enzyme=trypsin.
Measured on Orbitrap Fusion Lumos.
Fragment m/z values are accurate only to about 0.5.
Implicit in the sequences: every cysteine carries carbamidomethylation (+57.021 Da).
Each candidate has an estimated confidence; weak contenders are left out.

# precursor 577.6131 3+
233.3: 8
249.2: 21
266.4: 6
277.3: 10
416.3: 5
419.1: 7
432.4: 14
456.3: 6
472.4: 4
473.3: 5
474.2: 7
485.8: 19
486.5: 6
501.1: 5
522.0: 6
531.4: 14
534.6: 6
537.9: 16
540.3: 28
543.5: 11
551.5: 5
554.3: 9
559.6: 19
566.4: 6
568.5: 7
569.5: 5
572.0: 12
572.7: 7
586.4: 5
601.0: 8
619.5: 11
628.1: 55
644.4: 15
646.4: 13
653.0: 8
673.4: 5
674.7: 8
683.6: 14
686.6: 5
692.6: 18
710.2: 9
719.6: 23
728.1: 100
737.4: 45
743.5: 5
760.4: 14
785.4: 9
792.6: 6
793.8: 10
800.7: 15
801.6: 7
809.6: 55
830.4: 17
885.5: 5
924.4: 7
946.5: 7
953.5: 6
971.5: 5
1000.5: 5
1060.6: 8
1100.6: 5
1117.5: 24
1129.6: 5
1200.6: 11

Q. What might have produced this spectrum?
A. LYAEHGNWNDVKER (99%)

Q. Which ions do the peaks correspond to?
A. 249.2 a2; 266.4 y4^2; 277.3 b2; 432.4 y3; 486.5 b8^2; 531.4 y4; 540.3 y13^3; 543.5 b9^2; 559.6 y9^2; 572.0 p-H2O^3; 601.0 b10^2; 628.1 y10^2; 646.4 y5; 683.6 y11-H2O^2; 692.6 y11^2; 728.1 y12^2; 743.5 y6-NH3; 760.4 y6; 785.4 b7; 809.6 y13^2; 946.5 y7; 953.5 b8-H2O; 971.5 b8; 1060.6 y8; 1100.6 y9-NH3; 1117.5 y9; 1200.6 b10

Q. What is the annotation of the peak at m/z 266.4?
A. What appears at m/z 266.4 is y4^2, namely the last 4 residues (VKER), charge 2+.

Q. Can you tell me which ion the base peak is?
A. The ion y12^2 accounts for m/z 728.1: the last 12 residues (AEHGNWNDVKER), charge 2+.

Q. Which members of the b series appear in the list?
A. b2, b7, b8, b9 and b10.

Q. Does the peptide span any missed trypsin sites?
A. No cut occurred after K12, so the count is 1.